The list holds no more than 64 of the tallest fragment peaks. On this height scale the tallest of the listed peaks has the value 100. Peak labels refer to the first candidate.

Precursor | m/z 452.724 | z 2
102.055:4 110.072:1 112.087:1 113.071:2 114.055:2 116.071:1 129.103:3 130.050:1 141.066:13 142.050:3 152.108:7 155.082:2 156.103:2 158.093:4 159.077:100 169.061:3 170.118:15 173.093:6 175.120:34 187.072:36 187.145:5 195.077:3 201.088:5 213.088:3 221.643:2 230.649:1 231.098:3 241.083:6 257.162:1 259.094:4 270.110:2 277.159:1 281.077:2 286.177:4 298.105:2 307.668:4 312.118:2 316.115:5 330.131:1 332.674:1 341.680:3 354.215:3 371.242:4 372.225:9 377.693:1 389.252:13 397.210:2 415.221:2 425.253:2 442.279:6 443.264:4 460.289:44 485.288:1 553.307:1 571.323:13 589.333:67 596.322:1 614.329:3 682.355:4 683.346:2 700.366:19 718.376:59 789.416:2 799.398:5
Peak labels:
immonium E	102.06
immonium R-NH3	112.09
y1-NH3	158.09
a2	159.08
b2-H2O	169.06
int. AE-CO	173.09
y1	175.12
b2	187.07
int. AE	201.09
int. EE-CO	231.10
int. EE-H2O	241.08
int. EE	259.09
int. AK(hib)	286.18
b3-H2O	298.11
int. AEE-H2O	312.12
b3	316.12
int. AEE	330.13
y2-H2O	371.24
y2-NH3	372.23
y2	389.25
int. EAK(hib)-H2O	397.21
int. EAK(hib)	415.22
y3-H2O	442.28
y3-NH3	443.26
y3	460.29
y4-H2O	571.32
y4	589.33
y5-H2O	700.37
y5	718.38
y6	789.42
Shortlist: {"DAEEAK(hib)R": "fairly confident, 90%"}
Calculated monoisotopic mass: 903.4298 Da
Bonds covered: 6 of 6
Neutral mass: 903.433 Da
Stretches of unproven order: none

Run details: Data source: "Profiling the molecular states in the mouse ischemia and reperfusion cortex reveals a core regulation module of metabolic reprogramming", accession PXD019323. The biological material was derived from Mus musculus. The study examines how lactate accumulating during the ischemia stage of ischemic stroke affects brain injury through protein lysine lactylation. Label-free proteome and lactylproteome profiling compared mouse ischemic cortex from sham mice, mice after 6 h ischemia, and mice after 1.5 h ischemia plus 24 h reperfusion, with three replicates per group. Cleaved with trypsin. Spectra from Q Exactive Plus, fragmentation method HCD.